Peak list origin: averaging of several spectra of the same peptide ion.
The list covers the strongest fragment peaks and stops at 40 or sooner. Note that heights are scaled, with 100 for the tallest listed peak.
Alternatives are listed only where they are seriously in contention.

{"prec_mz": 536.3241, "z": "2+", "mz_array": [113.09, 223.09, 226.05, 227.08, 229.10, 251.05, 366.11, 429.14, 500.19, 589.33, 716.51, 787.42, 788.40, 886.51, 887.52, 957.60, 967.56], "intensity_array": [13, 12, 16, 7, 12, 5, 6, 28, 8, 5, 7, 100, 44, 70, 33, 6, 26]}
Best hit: NAVDLSLLVK - strong
PTMs: none
Matched intensity: 67%
Residues the ladder does not order: D4-K10
Identified fragments: {"229.10": "y2-NH3", "787.42": "y7", "788.40": "y7 iso1", "886.51": "y8", "887.52": "y8 iso1", "957.60": "y9"}

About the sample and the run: Taxon: Zea mays. Peptides were fragmented with HCD. Fragment tolerance: 0.5 m/z.